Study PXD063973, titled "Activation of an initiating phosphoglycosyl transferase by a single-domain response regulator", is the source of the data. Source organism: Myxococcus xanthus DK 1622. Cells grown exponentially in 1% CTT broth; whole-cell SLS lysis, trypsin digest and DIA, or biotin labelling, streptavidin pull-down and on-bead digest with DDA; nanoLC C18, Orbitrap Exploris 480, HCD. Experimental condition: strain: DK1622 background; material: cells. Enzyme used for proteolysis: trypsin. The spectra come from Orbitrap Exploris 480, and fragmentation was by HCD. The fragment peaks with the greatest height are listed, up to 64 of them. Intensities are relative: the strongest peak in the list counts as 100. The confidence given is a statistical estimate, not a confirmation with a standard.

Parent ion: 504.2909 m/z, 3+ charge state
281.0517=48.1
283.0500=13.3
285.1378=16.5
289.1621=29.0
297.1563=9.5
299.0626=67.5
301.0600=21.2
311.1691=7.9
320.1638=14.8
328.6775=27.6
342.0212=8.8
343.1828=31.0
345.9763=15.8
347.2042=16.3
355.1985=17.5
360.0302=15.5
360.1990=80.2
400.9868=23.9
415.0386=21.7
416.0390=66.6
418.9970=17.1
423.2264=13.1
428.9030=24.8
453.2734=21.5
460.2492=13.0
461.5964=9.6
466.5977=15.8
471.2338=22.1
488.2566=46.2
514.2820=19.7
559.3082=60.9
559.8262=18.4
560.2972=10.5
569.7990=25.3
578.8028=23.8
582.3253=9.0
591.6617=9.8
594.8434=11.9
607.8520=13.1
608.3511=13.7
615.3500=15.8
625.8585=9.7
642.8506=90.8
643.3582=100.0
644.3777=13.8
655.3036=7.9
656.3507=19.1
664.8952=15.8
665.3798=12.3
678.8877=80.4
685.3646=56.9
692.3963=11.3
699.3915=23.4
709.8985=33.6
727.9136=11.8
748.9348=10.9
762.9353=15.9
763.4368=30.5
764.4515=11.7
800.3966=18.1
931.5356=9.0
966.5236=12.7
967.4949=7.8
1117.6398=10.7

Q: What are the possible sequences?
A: LLKEVKDPQNQAK (99%)

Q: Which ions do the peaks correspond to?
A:
343.1828: y6²⁺
428.9030: y11³⁺
453.2734: b8-H2O²⁺
460.2492: y4
466.5977: y12³⁺
514.2820: y9²⁺
569.7990: y10-H2O²⁺
578.8028: y10²⁺
642.8506: y11²⁺
643.3582: y11²⁺ isotope
685.3646: y6
699.3915: y12²⁺
800.3966: y7